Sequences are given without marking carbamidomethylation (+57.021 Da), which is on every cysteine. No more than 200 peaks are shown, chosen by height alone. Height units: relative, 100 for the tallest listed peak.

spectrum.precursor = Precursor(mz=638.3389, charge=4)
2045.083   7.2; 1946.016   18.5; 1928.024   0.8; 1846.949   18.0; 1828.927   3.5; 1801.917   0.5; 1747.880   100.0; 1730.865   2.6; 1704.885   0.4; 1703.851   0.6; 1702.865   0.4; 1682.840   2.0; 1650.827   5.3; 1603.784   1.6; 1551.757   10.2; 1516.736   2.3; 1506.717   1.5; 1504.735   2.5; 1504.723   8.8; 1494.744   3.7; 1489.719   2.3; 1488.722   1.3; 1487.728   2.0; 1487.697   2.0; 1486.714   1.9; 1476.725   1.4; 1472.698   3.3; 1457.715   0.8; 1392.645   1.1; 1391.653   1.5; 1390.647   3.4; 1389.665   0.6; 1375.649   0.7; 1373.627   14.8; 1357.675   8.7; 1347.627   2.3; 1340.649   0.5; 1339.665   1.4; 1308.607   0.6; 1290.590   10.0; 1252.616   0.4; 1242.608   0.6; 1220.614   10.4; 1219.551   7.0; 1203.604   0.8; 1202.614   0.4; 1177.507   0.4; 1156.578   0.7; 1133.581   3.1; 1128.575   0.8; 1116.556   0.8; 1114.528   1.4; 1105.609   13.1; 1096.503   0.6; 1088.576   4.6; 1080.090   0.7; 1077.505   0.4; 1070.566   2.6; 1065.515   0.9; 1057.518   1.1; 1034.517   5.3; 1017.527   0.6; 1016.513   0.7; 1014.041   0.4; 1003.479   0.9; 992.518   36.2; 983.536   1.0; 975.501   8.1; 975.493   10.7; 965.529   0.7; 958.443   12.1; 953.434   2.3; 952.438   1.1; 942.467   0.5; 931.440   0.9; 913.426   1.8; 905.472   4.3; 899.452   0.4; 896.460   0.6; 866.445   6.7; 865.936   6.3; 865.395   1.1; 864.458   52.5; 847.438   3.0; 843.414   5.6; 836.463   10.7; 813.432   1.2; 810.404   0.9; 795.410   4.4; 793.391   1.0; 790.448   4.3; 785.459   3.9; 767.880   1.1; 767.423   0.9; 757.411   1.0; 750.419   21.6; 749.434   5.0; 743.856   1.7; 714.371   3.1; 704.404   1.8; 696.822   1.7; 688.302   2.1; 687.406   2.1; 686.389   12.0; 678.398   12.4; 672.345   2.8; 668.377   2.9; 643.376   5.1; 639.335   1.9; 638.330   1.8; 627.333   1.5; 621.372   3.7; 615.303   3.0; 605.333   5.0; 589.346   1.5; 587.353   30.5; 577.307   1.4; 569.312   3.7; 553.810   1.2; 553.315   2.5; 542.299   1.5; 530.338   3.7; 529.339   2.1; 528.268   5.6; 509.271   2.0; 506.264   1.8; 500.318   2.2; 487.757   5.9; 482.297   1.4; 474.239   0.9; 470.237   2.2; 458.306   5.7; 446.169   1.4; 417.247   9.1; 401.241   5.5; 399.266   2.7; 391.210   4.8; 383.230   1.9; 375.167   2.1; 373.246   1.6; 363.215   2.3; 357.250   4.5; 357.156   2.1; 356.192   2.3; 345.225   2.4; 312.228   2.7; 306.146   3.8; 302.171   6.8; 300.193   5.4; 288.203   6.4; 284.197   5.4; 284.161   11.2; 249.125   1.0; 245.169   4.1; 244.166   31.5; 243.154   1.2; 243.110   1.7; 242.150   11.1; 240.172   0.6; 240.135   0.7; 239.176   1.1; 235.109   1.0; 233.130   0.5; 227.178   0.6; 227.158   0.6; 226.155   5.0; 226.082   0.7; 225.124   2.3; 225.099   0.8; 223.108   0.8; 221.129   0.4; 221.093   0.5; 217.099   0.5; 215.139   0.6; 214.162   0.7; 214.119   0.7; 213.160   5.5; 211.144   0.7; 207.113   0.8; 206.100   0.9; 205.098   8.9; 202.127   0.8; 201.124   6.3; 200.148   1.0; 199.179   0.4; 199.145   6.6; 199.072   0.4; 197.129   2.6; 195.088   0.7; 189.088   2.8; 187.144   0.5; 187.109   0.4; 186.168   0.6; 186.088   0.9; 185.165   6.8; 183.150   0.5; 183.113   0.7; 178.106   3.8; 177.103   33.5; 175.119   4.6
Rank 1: GFTSLVVVPVGHHSVEDFNATLPK 0.99
Elemental formula: C117H180N30O34 | Precursor mass error: -0.5 ppm | Bonds covered: 20 of 23 | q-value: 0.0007 | Stretches of unproven order: G1-F2, S4-L5, A20-T21
Peaks accounted for:
* 177.103 = a2+
* 178.106 = a2+ isotope
* 183.113 = internal-SL-H2O
* 183.150 = internal-LP-CO
* 185.165 = internal-LV-CO
* 186.088 = internal-NA
* 186.168 = internal-LV-CO isotope
* 187.109 = internal-SV
* 187.144 = internal-TL-CO
* 189.088 = internal-TS
* 195.088 = internal-GH
* 197.129 = internal-VP
* 199.145 = internal-VV
* 200.148 = internal-VV isotope
* 201.124 = internal-SL
* 202.127 = internal-SL isotope
* 205.098 = b2+
* 206.100 = b2+ isotope
* 211.144 = internal-LP
* 213.160 = internal-LV
* 214.162 = internal-LV isotope
* 215.139 = internal-TL
* 221.129 = internal-FT-CO
* 225.099 = internal-HS
* 226.155 = y2-H2O+
* 227.158 = y2-H2O+ isotope
* 244.166 = y2+
* 245.169 = y2+ isotope
* 249.125 = internal-FT
* 284.161 = internal-TSL-H2O
* 300.193 = internal-SLV
* 302.171 = internal-TSL
* 306.146 = b3+
* 312.228 = internal-LVV
* 357.250 = y3+
* 375.167 = b4-H2O+
* 383.230 = internal-ATLP
* 391.210 = internal-PVGH
* 401.241 = internal-TSLV
* 506.264 = b5+
* 528.268 = internal-PVGHH
* 529.339 = y5+
* 605.333 = b6+
* 615.303 = internal-PVGHHS
* 643.376 = y6+
* 686.389 = b7-H2O+
* 704.404 = b7+
* 785.459 = b8-H2O+
* 790.448 = y7+
* 865.936 = y16-NH3++
* 866.445 = y16-NH3++ isotope
* 905.472 = y8+
* 1014.041 = y19-H2O++
* 1016.513 = y9-H2O+
* 1034.517 = y9+
* 1116.556 = y10-NH3+
* 1133.581 = y10+
* 1202.614 = b23++
* 1220.614 = y11+
* 1339.665 = y12-H2O+
* 1340.649 = y12-NH3+
* 1357.675 = y12+
* 1476.725 = y13-H2O+
* 1494.744 = y13+
* 1551.757 = y14+
* 1650.827 = y15+
* 1730.865 = y16-NH3+
* 1747.880 = y16+
* 1828.927 = y17-H2O+
* 1846.949 = y17+
* 1946.016 = y18+
* 2045.083 = y19+

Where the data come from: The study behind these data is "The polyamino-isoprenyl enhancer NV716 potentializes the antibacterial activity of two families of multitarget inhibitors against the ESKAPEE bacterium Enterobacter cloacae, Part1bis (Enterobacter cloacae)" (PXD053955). Species of origin: Enterobacter cloacae. The digesting enzyme was trypsin. Which instrument? Q Exactive Plus. Fragment peaks have been charge-reduced to 1+ wherever their charge could be determined.